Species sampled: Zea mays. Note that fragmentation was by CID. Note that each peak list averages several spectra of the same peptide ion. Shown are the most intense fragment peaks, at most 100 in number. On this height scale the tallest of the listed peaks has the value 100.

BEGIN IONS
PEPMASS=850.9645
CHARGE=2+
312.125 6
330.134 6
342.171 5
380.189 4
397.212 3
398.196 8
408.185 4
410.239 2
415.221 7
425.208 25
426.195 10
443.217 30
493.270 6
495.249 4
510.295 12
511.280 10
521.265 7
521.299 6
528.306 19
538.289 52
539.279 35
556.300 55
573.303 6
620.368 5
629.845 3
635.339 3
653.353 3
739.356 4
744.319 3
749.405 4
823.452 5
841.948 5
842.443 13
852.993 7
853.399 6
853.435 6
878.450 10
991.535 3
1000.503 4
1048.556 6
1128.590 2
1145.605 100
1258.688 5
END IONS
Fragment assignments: internal GGNT (330.13), b4 (342.17), a5 (415.22), b5-H2O (425.21), b5-NH3 (426.20), b5 (443.22), y4 (521.30), a6 (528.31), b6-H2O (538.29), b6-NH3 (539.28), b6 (556.30), y10++ (573.30), y5 (620.37), y11++ (629.85), b7-H2O (635.34), b7 (653.35), y6 (749.41), b9 (823.45), p-H2O++ (841.95), p-NH3++ (842.44), y7 (878.45), y8 (991.54), y9 (1048.56), y10-NH3 (1128.59), y10 (1145.61), y11 (1258.69)
Possible identities:
1. IGGNTIPGIEEVNIFK 0.99
Formula: C77H125N19O24
Theoretical neutral mass: 1699.9145 Da
Intensity explained: 81%
Bond coverage: 9 of 15